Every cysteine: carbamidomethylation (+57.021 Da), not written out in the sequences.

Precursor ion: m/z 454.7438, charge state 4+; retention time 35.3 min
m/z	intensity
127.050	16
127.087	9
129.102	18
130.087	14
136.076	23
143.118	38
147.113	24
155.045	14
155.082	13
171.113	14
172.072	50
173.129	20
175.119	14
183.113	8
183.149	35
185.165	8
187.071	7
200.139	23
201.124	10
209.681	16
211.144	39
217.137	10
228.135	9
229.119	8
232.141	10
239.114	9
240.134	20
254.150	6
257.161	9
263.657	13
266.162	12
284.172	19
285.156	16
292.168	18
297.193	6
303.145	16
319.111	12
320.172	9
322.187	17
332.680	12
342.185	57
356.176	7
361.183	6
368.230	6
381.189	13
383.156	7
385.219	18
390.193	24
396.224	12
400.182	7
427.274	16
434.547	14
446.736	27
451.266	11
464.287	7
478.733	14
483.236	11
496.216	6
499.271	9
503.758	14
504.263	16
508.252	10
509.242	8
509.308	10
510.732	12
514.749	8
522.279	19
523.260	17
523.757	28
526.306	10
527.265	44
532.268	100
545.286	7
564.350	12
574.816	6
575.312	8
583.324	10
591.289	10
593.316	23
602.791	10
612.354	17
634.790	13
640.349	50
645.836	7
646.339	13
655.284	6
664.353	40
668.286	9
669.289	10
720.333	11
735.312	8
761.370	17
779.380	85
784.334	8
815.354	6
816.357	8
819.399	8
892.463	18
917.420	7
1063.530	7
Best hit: PIMIAGGIGNIDAAHTHK [0.99]
Chemical formula: C79H130N24O23S
Share of listed intensity explained: 60%
Bonds covered: 15 of 17
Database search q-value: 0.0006
Neutral mass: 1814.946 Da
Residues whose order the peaks leave open: P1-I2, I4-A5
Peak annotations:
- 129.102: y1-H2O
- 130.087: y1-NH3
- 143.118: GI-CO internal
- 147.113: y1
- 171.113: GI internal
- 172.072: GN internal
- 183.149: a2
- 187.071: DA internal
- 200.139: NI-CO internal
- 201.124: ID-CO internal
- 211.144: b2
- 228.135: NI internal
- 229.119: ID internal
- 239.114: HT internal
- 266.162: y2-H2O
- 284.172: y2
- 285.156: IGN internal
- 332.680: y6^2
- 342.185: b3
- 381.189: y7-H2O^2
- 385.219: y3
- 390.193: y7^2
- 400.182: GNID internal
- 446.736: y8^2
- 503.758: y9^2
- 504.263: y4-H2O
- 522.279: y4
- 523.260: y10-H2O^2
- 523.757: y10-NH3^2
- 526.306: b5
- 532.268: y10^2
- 583.324: b6
- 593.316: y5
- 612.354: a7
- 640.349: b7
- 645.836: y13^2
- 646.339: y6-H2O
- 664.353: y6
- 761.370: y7-H2O
- 779.380: y7
- 892.463: y8
- 1063.530: y10

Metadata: Sample origin: Cupriavidus necator H16. Recorded for this sample: strain: H16 (DSM 428); genome: GCA_000009285.2; material: whole cells; setting: chemostat steady state; medium: minimal medium, ammonium limitation (fructose carbon source); dilution rate: 0.25 per hour. The peptides come from proteins digested with trypsin. Setup: Q Exactive HF, HCD.